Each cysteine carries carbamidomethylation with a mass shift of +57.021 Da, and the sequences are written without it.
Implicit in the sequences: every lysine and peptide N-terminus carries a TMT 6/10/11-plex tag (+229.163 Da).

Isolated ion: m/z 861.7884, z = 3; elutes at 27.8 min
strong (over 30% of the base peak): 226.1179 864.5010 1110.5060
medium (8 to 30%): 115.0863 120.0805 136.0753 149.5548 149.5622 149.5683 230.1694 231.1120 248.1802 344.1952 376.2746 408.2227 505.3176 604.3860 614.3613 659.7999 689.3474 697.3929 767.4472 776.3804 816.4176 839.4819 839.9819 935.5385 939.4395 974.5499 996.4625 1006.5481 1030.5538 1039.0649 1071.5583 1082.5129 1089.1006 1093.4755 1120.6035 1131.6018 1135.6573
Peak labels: y(5) = 864.50, b(8) = 1110.51, int. PQ = 226.12, y(6) = 935.54, y(1) = 376.27, cleaved tag = 230.17, y(2) = 505.32, b(7) = 996.46, y(3) = 604.39, b(5) = 776.38, Imm-Y = 136.08, y(8) = 1135.66, b(4) = 689.35, b(6) = 939.44, b(8)-NH3 = 1093.48, a(8) = 1082.51, y(4) = 767.45
Assignment: ACVESYGNPQISLAPYVEK
Match probability: 99%
Competing matches: none close
Elemental formula: C110[13C]8H185N25[15N]2O35S
Calculated monoisotopic mass: 2582.3456 Da
Precursor error: -0.9 ppm
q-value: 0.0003
Measured neutral mass: 2582.343 Da

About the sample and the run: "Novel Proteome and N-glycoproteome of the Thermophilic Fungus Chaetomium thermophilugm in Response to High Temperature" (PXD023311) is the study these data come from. The sample was taken from Thermochaetoides thermophila. Experimental condition: strain: CGMCC 3.17990; material: mycelium; medium: CCM medium; time: 3 days growth; temperature: 30, 50 and 55 °C mixed in one TMT set; fraction: 6. Digestion was done with trypsin. MS2 spectra: HCD, acquired on Q Exactive Plus.